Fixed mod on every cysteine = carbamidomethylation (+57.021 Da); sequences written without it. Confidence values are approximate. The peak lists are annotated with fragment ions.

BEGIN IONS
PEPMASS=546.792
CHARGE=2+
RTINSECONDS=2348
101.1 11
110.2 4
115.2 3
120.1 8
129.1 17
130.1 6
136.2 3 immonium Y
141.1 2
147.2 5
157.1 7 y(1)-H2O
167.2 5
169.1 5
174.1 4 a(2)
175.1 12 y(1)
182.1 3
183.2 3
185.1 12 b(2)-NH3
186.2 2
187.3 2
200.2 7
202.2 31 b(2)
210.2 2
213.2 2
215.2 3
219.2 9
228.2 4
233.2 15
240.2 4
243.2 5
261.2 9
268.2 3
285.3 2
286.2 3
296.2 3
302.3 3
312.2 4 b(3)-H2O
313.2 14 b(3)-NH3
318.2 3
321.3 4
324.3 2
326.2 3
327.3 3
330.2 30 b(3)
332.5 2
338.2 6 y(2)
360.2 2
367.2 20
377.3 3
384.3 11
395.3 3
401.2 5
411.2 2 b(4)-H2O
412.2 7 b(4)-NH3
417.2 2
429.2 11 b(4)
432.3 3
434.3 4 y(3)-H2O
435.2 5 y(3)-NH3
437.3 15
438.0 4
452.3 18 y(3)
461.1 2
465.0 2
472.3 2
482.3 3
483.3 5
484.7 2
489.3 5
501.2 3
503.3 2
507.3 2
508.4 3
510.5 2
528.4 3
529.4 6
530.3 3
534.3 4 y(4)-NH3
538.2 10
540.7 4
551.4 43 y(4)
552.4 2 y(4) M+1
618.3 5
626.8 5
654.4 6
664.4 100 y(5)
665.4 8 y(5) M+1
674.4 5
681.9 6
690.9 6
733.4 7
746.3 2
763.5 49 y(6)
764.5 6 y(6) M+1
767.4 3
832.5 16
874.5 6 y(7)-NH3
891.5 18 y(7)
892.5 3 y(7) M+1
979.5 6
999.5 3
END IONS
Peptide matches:
#1 SNQVIVNYR [very high]
Modified residues: none
Formula: C47H77N15O15
Monoisotopic mass: 1091.5724 Da
Measured neutral mass: 1091.569 Da

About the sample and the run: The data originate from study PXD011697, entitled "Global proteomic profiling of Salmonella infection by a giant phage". Conditions of this sample: organism: Salmonella enterica serovar Typhimurium; material: cells; medium: M9CA medium with glucose. The digestion used trypsin. Spectra were acquired on Orbitrap Fusion Lumos. Expect fragment mass errors of up to 0.5 m/z.